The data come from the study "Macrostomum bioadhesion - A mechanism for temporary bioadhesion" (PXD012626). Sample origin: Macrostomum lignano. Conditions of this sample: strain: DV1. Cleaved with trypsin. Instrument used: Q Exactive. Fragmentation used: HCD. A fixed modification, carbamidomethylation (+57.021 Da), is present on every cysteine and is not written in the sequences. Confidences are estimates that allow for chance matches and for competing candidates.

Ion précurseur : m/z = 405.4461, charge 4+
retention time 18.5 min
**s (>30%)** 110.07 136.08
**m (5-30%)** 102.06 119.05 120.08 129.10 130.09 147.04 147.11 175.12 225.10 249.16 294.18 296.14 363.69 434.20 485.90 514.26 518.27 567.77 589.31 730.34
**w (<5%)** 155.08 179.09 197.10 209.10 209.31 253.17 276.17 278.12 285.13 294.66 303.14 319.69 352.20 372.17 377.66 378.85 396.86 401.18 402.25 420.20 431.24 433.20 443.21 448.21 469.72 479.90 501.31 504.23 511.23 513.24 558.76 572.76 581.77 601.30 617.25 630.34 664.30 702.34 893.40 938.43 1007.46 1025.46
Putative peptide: YIREDSEHASHFK [99%]
Modifications: none | Error: +1.1 ppm | Intensity explained: 70% | Neutral mass: 1617.755 Da
Ion assignments: 136.08: Imm-Y, 110.07: Imm-H, 120.08: Imm-F, 129.10: y1-H2O+, 130.09: y1-NH3+, 147.11: y1+, 485.90: y12+++, 294.18: y2+, 589.31: y5+, 249.16: a2+, 363.69: y6++, 296.14: int HAS, 514.26: int IRED, 518.27: y4+, 102.06: Imm-E, 225.10: int SH, 197.10: int SH-CO, 401.18: int RED, 448.21: y11+++, 431.24: y3+, 278.12: int HAS-H2O, 443.21: int ASHF, 372.17: int SHF, 285.13: int HF, 276.17: y2-H2O+, 893.40: b7+, 433.20: int HASH, 209.10: int HA